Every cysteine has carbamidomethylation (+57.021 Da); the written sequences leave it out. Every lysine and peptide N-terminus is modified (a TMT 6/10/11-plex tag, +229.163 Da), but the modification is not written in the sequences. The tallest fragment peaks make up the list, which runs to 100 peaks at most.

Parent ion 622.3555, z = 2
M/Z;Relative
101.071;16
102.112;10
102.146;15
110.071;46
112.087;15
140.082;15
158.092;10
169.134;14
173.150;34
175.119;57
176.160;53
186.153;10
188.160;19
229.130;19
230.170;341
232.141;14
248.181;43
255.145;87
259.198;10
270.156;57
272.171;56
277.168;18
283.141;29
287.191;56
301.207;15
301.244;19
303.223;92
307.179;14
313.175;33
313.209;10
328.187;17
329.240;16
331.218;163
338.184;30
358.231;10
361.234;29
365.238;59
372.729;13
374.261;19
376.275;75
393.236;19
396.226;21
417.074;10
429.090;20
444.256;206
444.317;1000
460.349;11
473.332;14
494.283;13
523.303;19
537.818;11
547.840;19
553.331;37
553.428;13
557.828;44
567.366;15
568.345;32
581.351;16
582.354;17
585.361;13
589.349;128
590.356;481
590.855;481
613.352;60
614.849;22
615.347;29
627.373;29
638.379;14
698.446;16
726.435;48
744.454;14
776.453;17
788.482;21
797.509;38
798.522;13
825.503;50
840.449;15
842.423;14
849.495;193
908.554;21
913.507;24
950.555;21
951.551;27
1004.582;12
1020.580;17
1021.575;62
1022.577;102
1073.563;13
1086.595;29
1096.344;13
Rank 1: TPGQIVM[Oxidation]PR
Confidence: 90%
Error: +0.6 ppm | Share of listed intensity explained: 42% | Bond coverage: 6 of 8 | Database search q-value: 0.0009 | Source protein: Inosine triphosphate pyrophosphatase (Itpa, D3ZW55) | Species: Rattus norvegicus | Neutral mass: 1242.696 Da | Stretches of unproven order: P2-Q4
Ion assignments:
immonium Q: 101.071
immonium R-NH3: 112.087
y1-NH3: 158.092
y1: 175.119
whole tag: 230.170
y2-NH3: 255.145
y2: 272.171
a1: 303.223
b1: 331.218
prec-CH4SO^2: 590.356
prec-CH4SO^2 iso1: 590.855
b4: 613.352
b5: 726.435
a6: 797.509
b6: 825.503
y8-CH4SO: 849.495

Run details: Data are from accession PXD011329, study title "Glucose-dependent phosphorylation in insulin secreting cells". Sample: Rattus norvegicus. The sample: strain: INS-1E; material: cell lysate; medium: Krebs-Ringer bicarbonate HEPES buffer; multiplexed conditions: high glucose 16.7 mM and low glucose 2.5 mM at 5, 30 and 60 min. Protease for the digest: trypsin. Instrument: LTQ Orbitrap Elite.